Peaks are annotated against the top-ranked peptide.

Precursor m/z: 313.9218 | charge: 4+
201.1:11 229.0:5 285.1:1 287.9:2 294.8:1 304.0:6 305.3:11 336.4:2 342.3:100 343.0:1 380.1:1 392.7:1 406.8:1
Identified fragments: 342.3 [y9 3+]; 201.1 [a2 or b4 2+]; 229.0 [b2]
Hits: {"DIDGHLLKGER": "very strong"}
Calculated monoisotopic mass: 1251.6571 Da
Bond coverage: 1 of 10
Observed mass: 1251.658 Da
Order not shown by the fragments: D1-I2, D3-R11

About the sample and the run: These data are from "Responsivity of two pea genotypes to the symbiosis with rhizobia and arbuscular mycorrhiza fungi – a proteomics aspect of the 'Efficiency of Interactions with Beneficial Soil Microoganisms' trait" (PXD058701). The biological source of the sample is Lathyrus oleraceus. Experimental condition: strain: k-3358 (low responsive); material: root; treatment: non-inoculated control; time: 4 weeks growth; medium: non-sterile soil. Proteolysis was carried out with trypsin. These are CID spectra acquired on LTQ Orbitrap. The fragment scans are low resolution (about ±0.5 m/z).